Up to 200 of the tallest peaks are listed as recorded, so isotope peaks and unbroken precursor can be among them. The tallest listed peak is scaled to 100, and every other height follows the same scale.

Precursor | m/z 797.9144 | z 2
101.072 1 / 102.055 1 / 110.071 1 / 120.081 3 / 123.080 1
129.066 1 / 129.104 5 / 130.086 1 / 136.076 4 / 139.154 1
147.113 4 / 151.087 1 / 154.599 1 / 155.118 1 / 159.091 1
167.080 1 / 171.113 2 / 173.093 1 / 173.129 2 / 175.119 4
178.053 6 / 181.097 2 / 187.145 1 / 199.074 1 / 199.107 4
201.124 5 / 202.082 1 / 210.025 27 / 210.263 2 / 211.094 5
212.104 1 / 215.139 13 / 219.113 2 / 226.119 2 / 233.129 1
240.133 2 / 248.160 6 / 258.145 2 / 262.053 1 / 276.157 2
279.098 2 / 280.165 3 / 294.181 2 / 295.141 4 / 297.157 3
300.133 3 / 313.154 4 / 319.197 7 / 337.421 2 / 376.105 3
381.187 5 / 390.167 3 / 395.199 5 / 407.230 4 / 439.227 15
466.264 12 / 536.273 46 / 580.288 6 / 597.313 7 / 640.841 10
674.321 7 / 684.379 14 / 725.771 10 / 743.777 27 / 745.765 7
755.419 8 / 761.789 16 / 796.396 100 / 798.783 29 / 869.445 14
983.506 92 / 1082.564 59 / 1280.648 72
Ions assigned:
983.51 → y9
1280.65 → y12
1082.56 → y10
684.38 → y6
869.45 → y8
466.26 → y4
640.84 → y12 2+
755.42 → y7
319.20 → y3
248.16 → y2
201.12 → b2
395.20 → b4-NH3
129.10 → y1-H2O
147.11 → y1
199.11 → int. PT
295.14 → int. NPT-H2O
313.15 → int. NPT
297.16 → b3-H2O
300.13 → int. NNA
120.08 → F immonium
181.10 → int. PT-H2O
173.13 → a2
219.11 → int. AF
171.11 → int. PT-CO
130.09 → y1-NH3
202.08 → int. SN
212.10 → int. NP
173.09 → int. AT
Proposed peptides:
  LSNPTVNNAFAFATK | 99%
Modifications: none | Elemental formula: C72H111N19O22 | Theoretical neutral mass: 1593.8151 Da | Mass error: -0.5 ppm | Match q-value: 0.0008 | Neutral mass: 1593.814 Da | Specificity: one end was not made by the enzyme | Order not fixed by the main ion series: L1-S2, P4-T5, F10-A11

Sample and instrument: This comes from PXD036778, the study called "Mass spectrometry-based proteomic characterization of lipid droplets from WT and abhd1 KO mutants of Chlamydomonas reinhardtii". Species sampled: Chlamydomonas reinhardtii. Protein cleavage by trypsin. For these measurements the instrument was Q Exactive HF.